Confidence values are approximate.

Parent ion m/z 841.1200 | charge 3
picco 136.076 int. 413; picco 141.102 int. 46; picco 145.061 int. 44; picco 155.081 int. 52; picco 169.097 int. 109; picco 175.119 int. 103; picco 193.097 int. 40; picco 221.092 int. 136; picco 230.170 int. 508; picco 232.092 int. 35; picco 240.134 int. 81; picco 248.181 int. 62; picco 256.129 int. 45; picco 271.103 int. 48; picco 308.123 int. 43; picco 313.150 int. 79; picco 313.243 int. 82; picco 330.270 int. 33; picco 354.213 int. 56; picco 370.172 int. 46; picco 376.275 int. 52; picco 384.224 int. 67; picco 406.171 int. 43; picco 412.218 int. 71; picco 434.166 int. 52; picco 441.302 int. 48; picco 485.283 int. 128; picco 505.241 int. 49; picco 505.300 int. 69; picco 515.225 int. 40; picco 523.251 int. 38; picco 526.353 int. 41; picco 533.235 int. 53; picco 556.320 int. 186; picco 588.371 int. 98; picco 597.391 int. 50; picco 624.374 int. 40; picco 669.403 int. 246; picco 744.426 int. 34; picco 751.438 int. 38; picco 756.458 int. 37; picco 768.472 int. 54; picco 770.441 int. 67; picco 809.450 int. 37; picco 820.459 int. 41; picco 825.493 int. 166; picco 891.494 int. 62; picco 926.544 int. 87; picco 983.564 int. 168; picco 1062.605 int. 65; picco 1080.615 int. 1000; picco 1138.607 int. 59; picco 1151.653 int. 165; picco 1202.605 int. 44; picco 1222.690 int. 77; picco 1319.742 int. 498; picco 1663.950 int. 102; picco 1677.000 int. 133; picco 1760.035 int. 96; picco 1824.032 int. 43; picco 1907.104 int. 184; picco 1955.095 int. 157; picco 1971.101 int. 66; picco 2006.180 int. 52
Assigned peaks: 175.119 -> y1, 485.283 -> y5, 556.320 -> y6, 669.403 -> y7, 768.472 -> y8, 825.493 -> y9, 926.544 -> y10, 983.564 -> y11, 1080.615 -> y12, 1151.653 -> y13, 1222.690 -> y14, 1319.742 -> y15, 1677.000 -> y16, 1824.032 -> y17, 1971.101 -> y18, 221.092 -> b2, 308.123 -> b3, 1202.605 -> b9, 354.213 -> y3-NH3, 751.438 -> y8-NH3, 1062.605 -> y12-H2O, 1760.035 -> y17-CH4SO, 1907.104 -> y18-CH4SO, 2006.180 -> y19-CH4SO, 434.166 -> b5-H2O, 533.235 -> b6-H2O, 1138.607 -> b9-CH4SO, 193.097 -> a2, 141.102 -> int(PA-CO), 145.061 -> int(GS), 155.081 -> int(PG), 169.097 -> int(PA), 232.092 -> int(SGS), 240.134 -> int(PAA), 256.129 -> int(PGT), 313.150 -> int(PGTG), 412.218 -> int(PGTGV), 505.300 -> int(M(+15.99)K(+229.16)), 526.353 -> int(K(+229.16)PA), 597.391 -> int(K(+229.16)PAA), 136.076 -> imm(Y), 230.170 -> whole tag
First choice: YGSGSVFM(+15.99)K(+229.16)PAAPGTGVIAGGPVR (0.99)
PTMs: oxidation on M8 and a TMT 6/10/11-plex tag on K9 | Chemical formula: C110[13C]4H182N29[15N]O32S | Monoisotopic mass: 2520.3362 Da | Mass error: +0.8 ppm | Explained intensity: 82% | Protein's organism: Staphylococcus aureus | Observed mass: 2520.338 Da

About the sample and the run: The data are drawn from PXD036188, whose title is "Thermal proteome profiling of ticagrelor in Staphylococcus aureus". Sample: Staphylococcus aureus. Sample details: tmt mix: ticagrelor doses and temperatures (2D thermal proteome profiling). enzyme=trypsin. Instrument of acquisition: Q Exactive.